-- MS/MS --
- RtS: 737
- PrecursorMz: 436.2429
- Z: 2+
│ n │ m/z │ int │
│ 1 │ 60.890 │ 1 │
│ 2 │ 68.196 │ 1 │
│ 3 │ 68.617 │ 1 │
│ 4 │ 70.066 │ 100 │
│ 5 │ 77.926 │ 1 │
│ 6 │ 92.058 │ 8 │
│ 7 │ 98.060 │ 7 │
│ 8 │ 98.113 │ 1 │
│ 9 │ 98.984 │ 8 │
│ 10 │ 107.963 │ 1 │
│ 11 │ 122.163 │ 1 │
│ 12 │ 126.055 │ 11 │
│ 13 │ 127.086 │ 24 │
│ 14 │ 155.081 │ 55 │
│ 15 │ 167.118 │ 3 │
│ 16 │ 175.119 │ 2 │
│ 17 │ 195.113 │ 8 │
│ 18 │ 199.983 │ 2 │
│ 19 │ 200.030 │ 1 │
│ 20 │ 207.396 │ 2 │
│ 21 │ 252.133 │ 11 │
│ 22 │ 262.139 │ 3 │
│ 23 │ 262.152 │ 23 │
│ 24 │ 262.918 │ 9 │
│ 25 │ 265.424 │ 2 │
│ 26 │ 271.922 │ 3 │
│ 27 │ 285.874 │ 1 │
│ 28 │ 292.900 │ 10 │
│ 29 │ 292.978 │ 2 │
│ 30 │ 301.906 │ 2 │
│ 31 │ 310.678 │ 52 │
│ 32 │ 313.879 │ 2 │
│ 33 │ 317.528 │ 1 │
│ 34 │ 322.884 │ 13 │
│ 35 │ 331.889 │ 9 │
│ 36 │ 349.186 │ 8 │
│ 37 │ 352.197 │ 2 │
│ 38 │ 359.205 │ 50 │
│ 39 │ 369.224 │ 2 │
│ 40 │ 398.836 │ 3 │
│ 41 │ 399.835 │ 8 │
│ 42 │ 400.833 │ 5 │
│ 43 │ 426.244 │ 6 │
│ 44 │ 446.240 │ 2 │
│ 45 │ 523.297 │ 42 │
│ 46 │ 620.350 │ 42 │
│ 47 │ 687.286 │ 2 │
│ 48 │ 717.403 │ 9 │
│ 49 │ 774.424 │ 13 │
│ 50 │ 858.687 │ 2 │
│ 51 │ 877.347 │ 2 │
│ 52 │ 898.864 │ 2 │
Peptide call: PGPPPGPPR, probability 99%
Modifications: none | Formula: C40H62N12O10 | Calculated monoisotopic mass: 870.4712 Da | Precursor neutral mass: 870.471 Da | Order not fixed by the main ion series: none
What each peak is: 175.12 -> y1, 369.22 -> y3, 426.24 -> y4, 523.30 -> y5, 262.15 -> y5++, 620.35 -> y6, 310.68 -> y6++, 717.40 -> y7, 359.21 -> y7++, 774.42 -> y8, 155.08 -> b2, 252.13 -> b3, 349.19 -> b4, 446.24 -> b5, 352.20 -> y3-NH3, 127.09 -> a2, 167.12 -> int PP-CO, 195.11 -> int PP, 70.07 -> imm. P

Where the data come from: Species: Homo sapiens. Conditioned medium (secretome) from SILAC-labelled POPX2-knockdown and control MDA-MB-231 cells, mixed, fractionated into 10 fractions, digested and analysed by LC-MS/MS on a Q Exactive. Conditions of this sample: strain: MDA-MB-231; material: conditioned medium (secretome); method: SILAC, Q Exactive. The method of fragmentation was HCD.